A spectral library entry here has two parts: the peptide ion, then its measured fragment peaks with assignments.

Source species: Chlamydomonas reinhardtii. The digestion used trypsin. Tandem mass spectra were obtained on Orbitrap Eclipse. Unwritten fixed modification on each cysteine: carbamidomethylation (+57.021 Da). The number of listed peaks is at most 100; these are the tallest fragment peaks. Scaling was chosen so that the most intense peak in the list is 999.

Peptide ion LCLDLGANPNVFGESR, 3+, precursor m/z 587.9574
595.283	999 <y(5)>
453.227	701 <y(8)++>
448.215	423 <y(4)>
181.515	395
905.447	385 <y(8)>
694.351	316 <y(6)>
274.122	298 <b(2)>
212.103	279 <int(NP)>
808.394	219 <y(7)>
262.151	212 <y(2)>
743.374	199 <b(7)>
888.420	199 <y(8)-NH3>
502.233	170 <b(4)>
857.416	150 <b(8)>
582.616	140 <prec-NH3+++ isotope>
615.317	118 <b(5)>
672.338	99 <b(6)>
444.714	97 <y(8)-NH3++>
582.283	91 <prec-NH3+++>
257.095	89
246.126	89 <a(2)>
311.171	81 <int(PNV)>
181.520	80
630.291	78
389.149	72 <int(CLD)>
184.108	69 <int(NP-CO)>
1068.514	67 <b(10)>
266.150	66
501.736	60 <y(9)-NH3++>
296.197	59
510.248	59 <y(9)++>
157.133	56
584.297	55
1019.492	55 <y(9)>
819.360	53
526.248	52
413.219	51
791.365	51 <y(7)-NH3>
298.145	50 <y(5)++>
1651.301	46
461.192	46
1167.579	45 <b(11)>
567.277	44
1445.955	44
175.119	44 <y(1)>
1489.969	44
897.694	44
357.176	43 <int(DLGA)>
243.108	43 <int(GAN)>
435.710	41
623.304	41
493.222	41
1570.471	38
203.605	38
183.112	38
326.146	37 <int(NPN)>
534.760	36
800.818	36
758.098	36
1332.006	36
559.252	35
736.863	35
576.605	35
265.940	34
1410.742	34
167.934	33
721.222	32
158.092	32 <y(1)-NH3>
184.796	31
256.972	31
248.775	31
219.625	31
195.261	30
172.240	30
226.012	28
159.415	28
183.372	28
170.889	28
176.800	27
165.561	25
159.423	24
ID confidence: very strong

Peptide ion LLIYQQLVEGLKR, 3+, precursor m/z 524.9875
673.893	999 <y(11)++>
199.180	658 <a(2)>
617.351	481 <y(10)++>
227.175	414 <b(2)>
181.518	363
814.515	246 <y(7)>
602.363	211 <y(5)>
730.436	170 <y(12)++>
942.570	168 <y(8)>
701.428	165 <y(6)>
527.307	160 <y(9)-NH3++>
292.130	145 <int(YQ)>
181.513	140
1070.627	117 <y(9)>
535.820	114 <y(9)++>
526.812	112 <y(9)-H2O++>
473.320	97 <y(4)>
449.598	86 <y(11)+++>
569.809	85
175.119	77 <y(1)>
249.159	76
733.856	71
625.324	68
1957.113	68
472.052	66
759.439	65 <b(6)>
1036.583	64
237.871	63
392.773	60
528.488	59
487.293	58 <y(12)+++>
1967.355	58
676.780	57
981.899	57
676.639	56
484.058	54
412.238	53
206.717	51
299.748	50
388.158	50
185.119	47
155.832	41
ID confidence: very strong

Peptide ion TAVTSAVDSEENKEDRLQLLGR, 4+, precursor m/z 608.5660
720.701	999 <y(19)+++>
753.724	754 <y(20)+++>
687.353	578 <y(18)+++ isotope>
173.092	570 <b(2)>
901.455	503 <y(15)++>
687.019	402 <y(18)+++>
634.329	313 <y(16)+++>
181.518	288
658.008	252 <y(17)+++>
843.942	238 <y(14)++>
1030.024	214 <y(18)++>
950.990	200 <y(16)++>
604.314	152 <prec-NH3++++>
986.506	148 <y(17)++>
242.113	146 <int(TSA-H2O)>
272.160	139 <b(3)>
181.513	138
769.896	134
485.793	107 <y(8)++>
173.128	100 <int(VT-CO)>
800.426	97 <y(13)++>
777.739	94 <y(21)+++ isotope>
601.307	89 <y(15)+++>
735.904	88 <y(12)++>
447.925	85 <y(11)+++>
604.063	80 <prec-H2O++++>
669.837	71
681.350	71
627.326	69
227.139	68
563.301	63
304.486	60
892.944	59 <y(15)-NH3++>
201.123	59 <int(VT)>
561.294	58
565.544	57 <y(20)++++>
556.790	56
556.287	56
777.404	55 <y(21)+++>
171.076	54
159.077	52 <int(SA)>
604.755	51
359.192	49 <int(AVTS)>
565.794	48 <y(20)++++ isotope>
510.920	46
855.552	46 <y(7)>
1565.812	46
1614.633	46
1137.724	45
1511.186	45
725.872	45
594.158	45
715.368	45
260.124	44 <int(TSA)>
1115.421	44
885.472	43
919.394	43
1879.316	43
1488.095	42
852.503	42
908.724	41
218.416	39
979.353	39
815.891	39
485.815	39
291.292	38
733.518	37
638.351	37
196.512	36
237.523	35
216.179	34
155.516	33
ID confidence: very strong